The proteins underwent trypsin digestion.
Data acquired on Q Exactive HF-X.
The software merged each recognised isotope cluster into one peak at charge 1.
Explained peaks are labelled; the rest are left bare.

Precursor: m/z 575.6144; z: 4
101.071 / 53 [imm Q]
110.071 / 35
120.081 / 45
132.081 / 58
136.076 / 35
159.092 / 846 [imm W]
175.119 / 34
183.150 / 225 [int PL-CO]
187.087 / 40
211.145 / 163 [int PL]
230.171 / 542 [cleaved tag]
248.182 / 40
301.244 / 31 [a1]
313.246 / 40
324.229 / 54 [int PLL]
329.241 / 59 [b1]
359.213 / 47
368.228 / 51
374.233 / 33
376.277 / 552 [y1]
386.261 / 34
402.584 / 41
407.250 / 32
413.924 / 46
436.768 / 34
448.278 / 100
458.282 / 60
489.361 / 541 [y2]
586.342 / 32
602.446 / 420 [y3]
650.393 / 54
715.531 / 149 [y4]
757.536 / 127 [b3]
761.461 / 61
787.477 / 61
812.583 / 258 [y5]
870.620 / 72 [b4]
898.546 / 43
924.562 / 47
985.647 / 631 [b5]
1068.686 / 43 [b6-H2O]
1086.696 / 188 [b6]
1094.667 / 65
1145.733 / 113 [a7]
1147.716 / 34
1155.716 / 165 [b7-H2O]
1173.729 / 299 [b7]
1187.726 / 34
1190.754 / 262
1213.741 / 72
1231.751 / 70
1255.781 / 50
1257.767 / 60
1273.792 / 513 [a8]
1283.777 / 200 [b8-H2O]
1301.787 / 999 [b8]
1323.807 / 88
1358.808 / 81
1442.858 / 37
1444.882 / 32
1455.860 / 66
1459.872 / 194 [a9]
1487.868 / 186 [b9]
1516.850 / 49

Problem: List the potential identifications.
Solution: (tmt)-VAK(tmt)LDTSQWPLLLK(tmt) 99%

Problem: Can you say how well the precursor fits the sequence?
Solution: The error is +0.1 ppm, given a calculated m/z of 575.6144.

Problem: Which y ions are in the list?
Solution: y1, y2, y3, y4 and y5.